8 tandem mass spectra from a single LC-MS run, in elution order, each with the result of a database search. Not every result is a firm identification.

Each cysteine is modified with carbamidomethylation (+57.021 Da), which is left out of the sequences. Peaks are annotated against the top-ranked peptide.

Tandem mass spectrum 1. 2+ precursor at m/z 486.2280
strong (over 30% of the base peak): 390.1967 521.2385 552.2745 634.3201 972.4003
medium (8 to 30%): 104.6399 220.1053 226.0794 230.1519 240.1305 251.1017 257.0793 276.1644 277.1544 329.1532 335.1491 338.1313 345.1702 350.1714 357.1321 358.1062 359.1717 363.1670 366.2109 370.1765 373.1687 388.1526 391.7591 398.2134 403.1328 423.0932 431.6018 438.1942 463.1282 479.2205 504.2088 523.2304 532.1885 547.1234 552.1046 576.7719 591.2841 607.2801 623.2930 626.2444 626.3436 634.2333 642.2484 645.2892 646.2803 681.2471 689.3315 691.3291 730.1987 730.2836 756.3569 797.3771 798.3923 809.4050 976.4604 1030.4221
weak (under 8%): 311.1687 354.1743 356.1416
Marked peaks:
390.1967 y3 +NEK
521.2385 y4 +M
634.3201 y5 +L
797.3771 y6 +Y
338.1313 b3 +SSY
373.1687 y3-NH3
504.2088 y4-NH3
359.1717 int(LMN)
Assignment: SSYLMNEK - toss-up, 45% or something unlisted - toss-up, 55%

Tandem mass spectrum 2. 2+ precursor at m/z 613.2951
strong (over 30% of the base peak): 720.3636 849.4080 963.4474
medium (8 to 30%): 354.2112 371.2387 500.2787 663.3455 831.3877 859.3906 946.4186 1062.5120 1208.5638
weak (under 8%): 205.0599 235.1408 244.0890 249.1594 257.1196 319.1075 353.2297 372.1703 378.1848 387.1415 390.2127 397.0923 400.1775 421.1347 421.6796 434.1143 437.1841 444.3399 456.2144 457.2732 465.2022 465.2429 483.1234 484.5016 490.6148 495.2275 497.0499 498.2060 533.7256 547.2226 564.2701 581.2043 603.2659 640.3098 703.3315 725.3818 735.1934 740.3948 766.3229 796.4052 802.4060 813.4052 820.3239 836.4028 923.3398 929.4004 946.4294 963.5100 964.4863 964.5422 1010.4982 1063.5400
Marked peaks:
371.2387 y3 +PVR
500.2787 y4 +E
663.3455 y5 +Y
720.3636 y6 +G
849.4080 y7 +E
963.4474 y8 +N
1062.5120 y9 +V
353.2297 y3-H2O
354.2112 y3-NH3
703.3315 y6-NH3
831.3877 y7-H2O
946.4294 y8-NH3
235.1408 a2
400.1775 int(VNEG)
Assignment: YVNEGYEPVR - near certain, 99%
Modifications: none | Calculated mass: 1224.5775 Da | Error: -1.5 ppm

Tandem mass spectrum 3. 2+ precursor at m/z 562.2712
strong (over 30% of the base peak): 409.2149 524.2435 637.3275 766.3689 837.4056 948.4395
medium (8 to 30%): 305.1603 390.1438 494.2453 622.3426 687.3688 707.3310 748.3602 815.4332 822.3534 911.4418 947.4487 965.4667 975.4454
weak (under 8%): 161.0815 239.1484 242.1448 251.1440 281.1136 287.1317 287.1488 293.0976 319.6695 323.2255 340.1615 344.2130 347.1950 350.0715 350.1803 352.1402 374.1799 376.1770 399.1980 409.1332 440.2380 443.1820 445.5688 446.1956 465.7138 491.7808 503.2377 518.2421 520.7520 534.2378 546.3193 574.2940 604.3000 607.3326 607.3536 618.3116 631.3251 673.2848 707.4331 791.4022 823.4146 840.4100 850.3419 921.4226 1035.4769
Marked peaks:
409.2149 y3 +SFR
524.2435 y4 +D
637.3275 y5 +I
766.3689 y6 +E
837.4056 y7 +A
965.4667 y8 +Q
287.1317 b3 +ASQ
305.1603 y2-NH3
748.3602 y6-H2O
947.4487 y8-H2O
948.4395 y8-NH3
1035.4769 y9-NH3
518.2421 y9-NH3++
340.1615 b4-H2O
Assignment: ASQAEIDSFR - near certain, 99%
Modifications: none | Calculated mass: 1122.5306 Da | Error: -2.4 ppm | Protein: Phosphoglycerate kinase (LOC113070089, A0A6P6MRK3)

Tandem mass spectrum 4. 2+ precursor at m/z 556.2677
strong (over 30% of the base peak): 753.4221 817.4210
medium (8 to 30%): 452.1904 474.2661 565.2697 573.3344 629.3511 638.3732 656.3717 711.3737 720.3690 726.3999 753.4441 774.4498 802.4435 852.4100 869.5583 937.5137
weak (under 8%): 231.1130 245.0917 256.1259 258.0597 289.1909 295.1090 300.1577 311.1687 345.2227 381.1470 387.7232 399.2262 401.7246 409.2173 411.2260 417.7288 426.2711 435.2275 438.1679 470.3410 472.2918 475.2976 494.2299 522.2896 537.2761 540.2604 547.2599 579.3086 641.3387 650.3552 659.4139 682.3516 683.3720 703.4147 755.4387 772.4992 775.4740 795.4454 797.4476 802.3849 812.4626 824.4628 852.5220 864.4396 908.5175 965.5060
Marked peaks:
345.2227 y3 +AVR
474.2661 y4 +E
573.3344 y5 +V
720.3690 y6 +M(+15.99)
817.4210 y7 +P
409.2173 y7++
295.1090 b2 +FM(+15.99)
656.3717 y6-CH4SO
753.4221 y7-CH4SO
231.1130 b2-CH4SO
547.2599 parent-H2O++
Assignment: FM(+15.99)PM(+15.99)VEAVR - likely, 80% or something unlisted - long shot, 20%

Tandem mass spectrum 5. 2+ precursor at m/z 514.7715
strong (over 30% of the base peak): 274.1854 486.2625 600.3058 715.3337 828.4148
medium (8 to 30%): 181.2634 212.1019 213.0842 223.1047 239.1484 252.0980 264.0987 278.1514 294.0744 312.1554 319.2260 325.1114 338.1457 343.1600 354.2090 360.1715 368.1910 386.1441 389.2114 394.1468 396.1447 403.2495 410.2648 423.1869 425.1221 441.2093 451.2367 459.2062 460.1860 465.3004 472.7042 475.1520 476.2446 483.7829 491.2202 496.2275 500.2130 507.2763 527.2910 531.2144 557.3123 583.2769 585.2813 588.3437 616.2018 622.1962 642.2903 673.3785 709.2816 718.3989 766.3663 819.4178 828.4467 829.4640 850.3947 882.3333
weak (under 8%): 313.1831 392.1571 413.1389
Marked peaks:
274.1854 y2 +VR
389.2114 y3 +D
486.2625 y4 +P
600.3058 y5 +N
715.3337 y6 +D
828.4148 y7 +L
583.2769 y5-NH3
312.1554 int(PDV)
343.1600 int(LDN)
Assignment: SILDNPDVR - near certain, 98%
Modifications: none | Calculated mass: 1027.5298 Da | Error: -1.3 ppm | Protein: Uncharacterized protein LOC113040759 (LOC113040759, A0A6P6J3P4)

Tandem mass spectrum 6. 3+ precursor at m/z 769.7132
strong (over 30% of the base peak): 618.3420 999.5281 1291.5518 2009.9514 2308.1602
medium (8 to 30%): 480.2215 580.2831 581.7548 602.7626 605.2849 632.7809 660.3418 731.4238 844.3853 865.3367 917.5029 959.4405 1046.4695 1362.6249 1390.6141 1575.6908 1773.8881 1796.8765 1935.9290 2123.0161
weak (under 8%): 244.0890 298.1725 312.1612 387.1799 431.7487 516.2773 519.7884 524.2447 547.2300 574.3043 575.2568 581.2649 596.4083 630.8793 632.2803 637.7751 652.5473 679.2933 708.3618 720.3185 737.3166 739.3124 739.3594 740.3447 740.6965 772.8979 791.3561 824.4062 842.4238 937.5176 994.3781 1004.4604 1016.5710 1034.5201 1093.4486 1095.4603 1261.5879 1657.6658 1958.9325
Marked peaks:
618.3420 y6
731.4238 y7 +L
917.5029 y8 +W
1016.5710 y9 +V
2009.9514 y18
2123.0161 y19 +I
740.6965 y20+++ +P
298.1725 b3 +SPI
581.7548 b11++
1291.5518 b12 +E
1390.6141 b13 +V
1362.6249 a13
Assignment: SPIPDGHQSNEEVWLPSVSTK - very likely, 90%
Modifications: none | Calculated mass: 2306.1179 Da | Error: -0.1 ppm | Protein: Mucin-2-like (LOC113055004, A0A6P6KWS1)

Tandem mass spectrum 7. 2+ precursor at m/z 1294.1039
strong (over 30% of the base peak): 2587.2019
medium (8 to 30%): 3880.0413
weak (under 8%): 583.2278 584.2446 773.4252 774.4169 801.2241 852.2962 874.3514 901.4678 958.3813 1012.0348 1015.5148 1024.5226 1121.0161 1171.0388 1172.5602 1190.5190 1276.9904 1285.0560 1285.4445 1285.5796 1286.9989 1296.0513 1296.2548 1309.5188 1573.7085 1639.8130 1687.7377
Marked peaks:
1190.5190 y10
1171.0388 y21++
773.4252 b7
901.4678 b8 +Q
1015.5148 b9 +N
1639.8130 b15
1285.5796 parent-NH3++
2587.2019 parent
Assignment: VFTPTQVQNPPTSIEWEGCDPGK - very likely, 90%
Modifications: only the fixed ones | Calculated mass: 2586.2061 Da | Error: -4.9 ppm | Protein: Phosphatidylethanolamine-binding protein 1 (pebp1, A0A6P6MXA2)

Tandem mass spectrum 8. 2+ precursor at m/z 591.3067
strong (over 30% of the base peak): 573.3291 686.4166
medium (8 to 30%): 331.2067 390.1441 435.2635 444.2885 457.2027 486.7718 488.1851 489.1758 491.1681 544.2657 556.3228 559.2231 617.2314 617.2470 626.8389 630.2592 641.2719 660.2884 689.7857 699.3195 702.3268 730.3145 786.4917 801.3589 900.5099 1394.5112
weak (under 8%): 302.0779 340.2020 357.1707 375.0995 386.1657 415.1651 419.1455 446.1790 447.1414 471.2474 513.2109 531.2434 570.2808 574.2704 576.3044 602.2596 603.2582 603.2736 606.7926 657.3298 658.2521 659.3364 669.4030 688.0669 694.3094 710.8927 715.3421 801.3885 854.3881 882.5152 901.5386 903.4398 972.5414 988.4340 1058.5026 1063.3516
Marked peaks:
331.2067 y3 +VGR
444.2885 y4 +I
669.4030 y6 +QP
513.2109 b4
641.2719 b5 +Q
Assignment: (-17.03)-QWQSQPIVGR - toss-up, 40% or something unlisted - toss-up, 60%

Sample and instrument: Enzyme: trypsin. What were the spectra measured on? timsTOF Pro.